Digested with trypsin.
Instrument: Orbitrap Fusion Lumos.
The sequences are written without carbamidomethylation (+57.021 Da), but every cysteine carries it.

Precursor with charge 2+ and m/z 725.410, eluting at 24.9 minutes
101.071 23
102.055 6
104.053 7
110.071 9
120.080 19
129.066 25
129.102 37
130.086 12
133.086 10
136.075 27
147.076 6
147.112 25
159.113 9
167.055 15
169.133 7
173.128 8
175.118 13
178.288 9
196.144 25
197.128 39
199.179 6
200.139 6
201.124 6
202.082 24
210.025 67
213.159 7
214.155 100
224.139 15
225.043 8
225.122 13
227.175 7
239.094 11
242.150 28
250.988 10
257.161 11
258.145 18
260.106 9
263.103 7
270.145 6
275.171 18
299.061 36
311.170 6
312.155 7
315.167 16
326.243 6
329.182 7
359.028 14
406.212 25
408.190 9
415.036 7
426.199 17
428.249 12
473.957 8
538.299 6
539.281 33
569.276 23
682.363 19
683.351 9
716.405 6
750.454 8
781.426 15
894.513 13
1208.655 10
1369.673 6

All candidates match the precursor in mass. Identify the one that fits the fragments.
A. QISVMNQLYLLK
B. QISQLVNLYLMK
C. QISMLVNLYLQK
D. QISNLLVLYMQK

Answer: D
b and y ion matches: 5 for A, 5 for B, 5 for C and 9 for D.

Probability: 99%
Assignments: y1 at 147.11, y2 at 275.17, y3 at 406.21, y4 at 569.28, y5 at 682.36, y6 at 781.43, y7 at 894.51, b2 at 242.15, b3 at 329.18, y1-H2O at 129.10, y1-NH3 at 130.09, y2-H2O at 257.16, y2-NH3 at 258.15, b2-H2O at 224.14, b2-NH3 at 225.12, b3-H2O at 311.17, b3-NH3 at 312.16, b4-NH3 at 426.20, b5-H2O at 538.30, b5-NH3 at 539.28, b7-H2O at 750.45, a1 at 101.07, a2 at 214.16, parent-H2O++ at 716.41, IS-CO internal at 173.13, LL-CO internal at 199.18, IS internal at 201.12, SN internal at 202.08, LV internal at 213.16, LL internal at 227.18, MQ internal at 260.11, ISN internal at 315.17, LLV internal at 326.24, ISNL internal at 428.25, imm M at 104.05, imm Y at 136.08